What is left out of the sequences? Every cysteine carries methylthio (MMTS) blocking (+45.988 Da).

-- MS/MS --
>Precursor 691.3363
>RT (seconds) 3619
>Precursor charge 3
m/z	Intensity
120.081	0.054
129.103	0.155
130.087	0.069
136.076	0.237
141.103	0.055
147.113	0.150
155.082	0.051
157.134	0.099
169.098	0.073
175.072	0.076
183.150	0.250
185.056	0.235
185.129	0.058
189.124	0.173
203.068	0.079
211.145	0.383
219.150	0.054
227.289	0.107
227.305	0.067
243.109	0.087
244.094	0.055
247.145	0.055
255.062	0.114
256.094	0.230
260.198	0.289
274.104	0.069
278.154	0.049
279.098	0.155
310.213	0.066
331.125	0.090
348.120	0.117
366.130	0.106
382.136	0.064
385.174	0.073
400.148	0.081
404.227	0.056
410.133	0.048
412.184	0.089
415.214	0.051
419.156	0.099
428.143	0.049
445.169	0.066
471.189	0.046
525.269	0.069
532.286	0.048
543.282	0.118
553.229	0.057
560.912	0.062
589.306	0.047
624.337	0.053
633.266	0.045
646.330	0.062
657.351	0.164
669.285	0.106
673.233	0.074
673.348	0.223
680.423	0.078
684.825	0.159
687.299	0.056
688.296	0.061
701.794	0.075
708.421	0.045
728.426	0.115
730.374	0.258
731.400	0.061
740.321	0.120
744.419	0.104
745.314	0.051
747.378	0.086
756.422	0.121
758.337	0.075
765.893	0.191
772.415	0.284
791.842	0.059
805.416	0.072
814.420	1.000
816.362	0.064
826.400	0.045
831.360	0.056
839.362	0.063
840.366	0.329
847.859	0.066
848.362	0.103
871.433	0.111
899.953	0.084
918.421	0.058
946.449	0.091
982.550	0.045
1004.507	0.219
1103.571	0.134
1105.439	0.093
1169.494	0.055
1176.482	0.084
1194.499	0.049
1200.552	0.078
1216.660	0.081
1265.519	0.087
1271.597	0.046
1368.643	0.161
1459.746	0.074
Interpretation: DSAGNPAGGELVSADRAEDLK [almost certain, 99%]
Modifications: none | Theoretical neutral mass: 2070.9818 Da | Bond coverage: 13 of 20 | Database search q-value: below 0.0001 | Precursor neutral mass: 2070.987 Da
Identified fragments:
129.103 y1-H2O
130.087 y1-NH3
147.113 y1
175.072 a2
185.056 b2-H2O
203.068 b2
243.109 int AGN
244.094 int GGE
256.094 b3-H2O
260.198 y2
274.104 b3
331.125 b4
412.184 int PAGGE
428.143 b5-NH3
445.169 b5
525.269 int PAGGEL
543.282 y10-H2O++
673.348 y12++
730.374 y14++
731.400 y6
765.893 y15++
805.416 y16-H2O++
814.420 y16++
899.953 y18++
1004.507 y9
1103.571 y10
1216.660 y11
1459.746 y14

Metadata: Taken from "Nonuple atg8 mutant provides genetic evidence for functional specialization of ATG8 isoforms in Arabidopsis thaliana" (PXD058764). Sample origin: Arabidopsis thaliana. The sample: strain: Col-0; material: seedlings, 7-day-old; extract: streptavidin pull-down of biotinylated proteins, on-bead trypsin digest. The peptides come from proteins digested with trypsin. Spectra were recorded on Orbitrap Exploris 480 using HCD fragmentation.